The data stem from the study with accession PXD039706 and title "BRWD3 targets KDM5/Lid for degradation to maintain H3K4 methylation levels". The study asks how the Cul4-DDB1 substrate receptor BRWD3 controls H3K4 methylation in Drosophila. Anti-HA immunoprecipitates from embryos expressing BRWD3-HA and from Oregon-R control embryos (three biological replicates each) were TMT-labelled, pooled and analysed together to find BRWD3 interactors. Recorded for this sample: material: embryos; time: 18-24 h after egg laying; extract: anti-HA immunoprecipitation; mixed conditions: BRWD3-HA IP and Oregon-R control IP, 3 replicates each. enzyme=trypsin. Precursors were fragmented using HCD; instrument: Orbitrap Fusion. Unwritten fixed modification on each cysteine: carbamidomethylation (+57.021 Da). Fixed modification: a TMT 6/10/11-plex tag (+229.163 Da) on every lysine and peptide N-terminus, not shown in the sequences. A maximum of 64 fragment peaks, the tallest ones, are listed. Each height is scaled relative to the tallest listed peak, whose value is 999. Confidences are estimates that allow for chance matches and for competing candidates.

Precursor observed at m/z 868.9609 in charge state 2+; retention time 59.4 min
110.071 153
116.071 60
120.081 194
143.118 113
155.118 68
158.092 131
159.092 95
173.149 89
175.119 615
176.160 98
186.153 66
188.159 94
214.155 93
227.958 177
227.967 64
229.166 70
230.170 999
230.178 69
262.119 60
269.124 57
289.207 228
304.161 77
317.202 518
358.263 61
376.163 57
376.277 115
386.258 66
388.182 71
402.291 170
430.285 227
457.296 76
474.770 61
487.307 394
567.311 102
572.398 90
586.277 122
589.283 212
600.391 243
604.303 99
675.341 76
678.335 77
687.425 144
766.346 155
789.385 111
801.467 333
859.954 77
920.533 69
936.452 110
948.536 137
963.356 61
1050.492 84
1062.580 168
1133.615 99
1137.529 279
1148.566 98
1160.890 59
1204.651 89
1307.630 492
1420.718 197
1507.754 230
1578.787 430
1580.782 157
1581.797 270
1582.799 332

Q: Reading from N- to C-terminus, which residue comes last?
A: Arginine [R].

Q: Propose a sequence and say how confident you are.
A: SIGLSNFNAAQTER
P(correct): 99%
Next best: -

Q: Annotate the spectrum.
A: 175.119 = y1 +R, 304.161 = y2 +E, 604.303 = y5 +AQT, 675.341 = y6 +A, 789.385 = y7 +N, 936.452 = y8 +F, 1050.492 = y9 +N, 1137.529 = y10 +S, 1307.630 = y12 +GL, 1420.718 = y13 +I, 317.202 = b1 +S, 430.285 = b2 +I, 487.307 = b3 +G, 600.391 = b4 +L, 687.425 = b5 +S, 801.467 = b6 +N, 948.536 = b7 +F, 1062.580 = b8 +N, 1133.615 = b9 +A, 1204.651 = b10 +A, 158.092 = y1-NH3, 388.182 = y3-NH3, 289.207 = a1, 402.291 = a2, 572.398 = a4, 920.533 = a7, 859.954 = p-H2O(2+), 262.119 = internal-NF, 376.163 = internal-NFN, 120.081 = immonium F, 230.170 = whole tag